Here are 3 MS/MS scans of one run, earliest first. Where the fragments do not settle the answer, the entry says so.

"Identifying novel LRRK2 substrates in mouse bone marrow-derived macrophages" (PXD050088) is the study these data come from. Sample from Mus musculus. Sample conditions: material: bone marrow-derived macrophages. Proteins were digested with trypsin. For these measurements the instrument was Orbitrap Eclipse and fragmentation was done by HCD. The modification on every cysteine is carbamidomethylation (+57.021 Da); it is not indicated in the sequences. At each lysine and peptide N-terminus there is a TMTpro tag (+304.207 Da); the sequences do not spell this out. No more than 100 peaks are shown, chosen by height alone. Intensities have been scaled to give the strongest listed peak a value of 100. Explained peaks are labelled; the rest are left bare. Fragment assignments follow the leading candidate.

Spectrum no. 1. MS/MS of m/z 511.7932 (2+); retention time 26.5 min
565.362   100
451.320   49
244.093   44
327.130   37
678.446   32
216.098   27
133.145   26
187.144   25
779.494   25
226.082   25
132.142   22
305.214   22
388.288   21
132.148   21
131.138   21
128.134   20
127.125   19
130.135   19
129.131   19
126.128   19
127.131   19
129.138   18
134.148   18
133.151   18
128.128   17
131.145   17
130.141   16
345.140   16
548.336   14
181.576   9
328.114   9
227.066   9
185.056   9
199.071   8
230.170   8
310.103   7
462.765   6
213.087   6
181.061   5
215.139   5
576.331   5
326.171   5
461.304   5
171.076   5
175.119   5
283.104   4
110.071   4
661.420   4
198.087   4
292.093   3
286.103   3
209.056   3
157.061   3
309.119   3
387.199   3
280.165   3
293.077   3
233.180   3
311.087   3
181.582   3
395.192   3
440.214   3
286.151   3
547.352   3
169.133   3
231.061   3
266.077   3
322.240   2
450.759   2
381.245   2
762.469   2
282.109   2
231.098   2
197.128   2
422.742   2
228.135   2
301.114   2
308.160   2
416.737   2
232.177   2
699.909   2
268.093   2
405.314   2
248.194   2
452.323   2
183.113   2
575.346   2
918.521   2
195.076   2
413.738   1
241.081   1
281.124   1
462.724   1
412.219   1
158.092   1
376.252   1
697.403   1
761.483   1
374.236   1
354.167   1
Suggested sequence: unknown

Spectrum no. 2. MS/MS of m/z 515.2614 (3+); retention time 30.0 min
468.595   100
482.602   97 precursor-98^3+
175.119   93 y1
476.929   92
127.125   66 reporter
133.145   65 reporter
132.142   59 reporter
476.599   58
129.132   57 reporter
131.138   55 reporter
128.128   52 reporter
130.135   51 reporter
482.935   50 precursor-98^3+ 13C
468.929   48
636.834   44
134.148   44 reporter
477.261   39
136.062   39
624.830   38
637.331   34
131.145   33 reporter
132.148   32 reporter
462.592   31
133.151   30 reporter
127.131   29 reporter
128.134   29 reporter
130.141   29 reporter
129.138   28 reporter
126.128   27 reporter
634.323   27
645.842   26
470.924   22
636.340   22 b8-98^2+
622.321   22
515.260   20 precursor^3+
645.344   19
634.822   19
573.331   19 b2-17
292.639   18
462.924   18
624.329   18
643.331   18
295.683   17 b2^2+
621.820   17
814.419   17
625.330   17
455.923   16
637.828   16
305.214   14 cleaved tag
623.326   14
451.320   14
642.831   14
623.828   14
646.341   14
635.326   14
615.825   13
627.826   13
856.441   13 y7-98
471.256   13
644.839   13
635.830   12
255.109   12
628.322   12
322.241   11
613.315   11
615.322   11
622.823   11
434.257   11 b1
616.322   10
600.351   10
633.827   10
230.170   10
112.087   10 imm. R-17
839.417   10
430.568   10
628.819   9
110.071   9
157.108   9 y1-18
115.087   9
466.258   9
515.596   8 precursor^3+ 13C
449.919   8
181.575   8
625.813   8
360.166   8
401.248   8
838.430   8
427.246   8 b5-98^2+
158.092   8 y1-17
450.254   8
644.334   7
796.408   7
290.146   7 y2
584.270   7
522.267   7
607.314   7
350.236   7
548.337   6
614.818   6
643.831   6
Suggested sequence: ERPPS(ph)FRDR, probability 65%

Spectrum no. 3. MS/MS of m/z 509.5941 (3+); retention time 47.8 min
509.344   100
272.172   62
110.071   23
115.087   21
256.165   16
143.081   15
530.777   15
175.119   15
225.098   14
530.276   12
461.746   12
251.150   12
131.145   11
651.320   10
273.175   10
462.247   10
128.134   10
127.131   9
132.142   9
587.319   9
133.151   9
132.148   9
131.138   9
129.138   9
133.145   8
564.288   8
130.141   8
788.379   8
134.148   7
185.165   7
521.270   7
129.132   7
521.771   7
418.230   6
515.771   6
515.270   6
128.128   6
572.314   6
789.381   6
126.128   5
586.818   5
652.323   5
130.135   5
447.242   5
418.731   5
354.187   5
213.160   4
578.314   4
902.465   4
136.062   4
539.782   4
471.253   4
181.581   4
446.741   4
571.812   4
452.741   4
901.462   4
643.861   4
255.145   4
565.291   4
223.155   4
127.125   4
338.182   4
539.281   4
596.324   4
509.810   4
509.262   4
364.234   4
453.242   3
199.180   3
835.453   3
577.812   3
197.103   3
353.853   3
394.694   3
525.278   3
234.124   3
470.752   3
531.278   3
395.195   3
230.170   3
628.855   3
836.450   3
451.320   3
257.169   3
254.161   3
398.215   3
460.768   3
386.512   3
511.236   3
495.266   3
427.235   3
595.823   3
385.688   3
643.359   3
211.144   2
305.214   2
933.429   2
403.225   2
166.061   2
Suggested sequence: no confident match